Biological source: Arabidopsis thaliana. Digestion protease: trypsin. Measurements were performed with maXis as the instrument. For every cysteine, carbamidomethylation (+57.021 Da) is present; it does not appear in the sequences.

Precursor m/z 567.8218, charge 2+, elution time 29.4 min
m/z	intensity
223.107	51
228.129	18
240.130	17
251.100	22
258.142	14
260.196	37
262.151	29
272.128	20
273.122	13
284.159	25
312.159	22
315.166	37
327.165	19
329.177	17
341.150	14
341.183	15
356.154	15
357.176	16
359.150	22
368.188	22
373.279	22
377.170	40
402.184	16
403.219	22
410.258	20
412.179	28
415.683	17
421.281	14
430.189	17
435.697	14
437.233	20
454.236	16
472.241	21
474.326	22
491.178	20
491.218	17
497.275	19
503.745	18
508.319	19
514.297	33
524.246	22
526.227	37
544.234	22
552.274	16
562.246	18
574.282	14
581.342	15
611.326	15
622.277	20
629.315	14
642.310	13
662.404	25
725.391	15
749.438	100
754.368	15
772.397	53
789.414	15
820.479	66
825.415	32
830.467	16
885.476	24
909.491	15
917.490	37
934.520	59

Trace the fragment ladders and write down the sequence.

From precursor m/z 567.8218 and charge 2+, the neutral mass comes to 1133.629 Da.

We read the y series from the C-terminus, starting from water plus a proton (19.018):
y2 260.196: +241.178 = tentatively K + L/I, order unknown
y3 373.279: +113.083 = L/I
y4 474.326: +101.047 = T
y6 662.404: +188.078 = tentatively G + M, or S + T, order unknown
y7 749.438: +87.034 = S
y8 820.479: +71.041 = A
y9 934.520: +114.041 = N
Subtract the last y ion from the whole peptide (MH+): 200.12 = tentatively L/I + S, or T + V, order unknown

With a proton (1.007) as the starting point, the b ladder from the N-terminus reads:
b? 315.166: +314.159 = tentatively K + W, order unknown
b? 574.282: +259.116 = tentatively C(+57.02) + V, or K + M, or M + Q, order unknown

The complement of y 662.404 lies 101.04 from b 574.282: T
The complement of y 474.326 lies 87.04 from b 574.282: S

Reading, N- to C-terminus: <200.12>NASTSTL<241.178> (unresolved stretches are given as masses). Read L as L or I.

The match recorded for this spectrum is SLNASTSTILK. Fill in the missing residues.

200.12: SL, 200.116 by calculation
241.178: LK, 241.179 by calculation
Calculated mass 1133.629 Da; observed 1133.629 Da.

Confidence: 99%
Assigned peaks: 260.196 y2, 315.166 b3, 368.188 b4-H2O, 373.279 y3, 403.219 TSTI internal, 474.326 y4, 574.282 b6, 662.404 y6, 749.438 y7, 820.479 y8, 917.490 y9-NH3, 934.520 y9